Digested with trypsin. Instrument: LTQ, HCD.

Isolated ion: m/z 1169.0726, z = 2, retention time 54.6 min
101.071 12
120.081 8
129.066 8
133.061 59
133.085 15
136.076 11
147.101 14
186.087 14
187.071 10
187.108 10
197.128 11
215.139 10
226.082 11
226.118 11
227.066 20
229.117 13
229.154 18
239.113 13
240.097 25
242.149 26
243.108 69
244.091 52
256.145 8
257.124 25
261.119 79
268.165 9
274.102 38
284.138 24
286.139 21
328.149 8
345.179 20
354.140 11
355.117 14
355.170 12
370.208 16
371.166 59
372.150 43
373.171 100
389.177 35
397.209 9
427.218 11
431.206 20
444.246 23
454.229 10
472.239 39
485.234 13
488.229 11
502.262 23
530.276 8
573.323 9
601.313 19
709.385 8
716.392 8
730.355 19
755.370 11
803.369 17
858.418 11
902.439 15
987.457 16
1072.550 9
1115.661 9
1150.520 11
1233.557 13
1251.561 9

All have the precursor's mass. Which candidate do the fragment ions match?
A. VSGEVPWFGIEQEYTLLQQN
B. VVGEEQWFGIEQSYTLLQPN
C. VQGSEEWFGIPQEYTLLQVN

VSGEVPWFGIEQEYTLLQQN, option A. Looking at matched b and y ions, we get 11 for A, 1 for B and 1 for C.

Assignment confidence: 0.99
Fragment assignments: {"133.061": "y1", "261.119": "y2", "389.177": "y3", "502.262": "y4", "716.392": "y6", "187.108": "b2", "373.171": "b4", "472.239": "b5", "755.370": "b7", "902.439": "b8", "1072.550": "b10", "243.108": "y2-H2O", "244.091": "y2-NH3", "371.166": "y3-H2O", "372.150": "y3-NH3", "485.234": "y4-NH3", "226.118": "b3-H2O", "454.229": "b5-H2O", "345.179": "a4", "444.246": "a5", "187.071": "int. GE", "197.128": "int. VP", "215.139": "int. TL", "229.117": "int. EV", "242.149": "int. LQ", "256.145": "int. PW-CO", "257.124": "int. QQ", "274.102": "int. SGE", "284.138": "int. PW", "286.139": "int. GEV", "370.208": "int. LQQ", "431.206": "int. PWF", "488.229": "int. PWFG", "530.276": "int. VPWF", "601.313": "int. PWFGI", "730.355": "int. PWFGIE", "101.071": "immonium Q", "120.081": "immonium F", "136.076": "immonium Y"}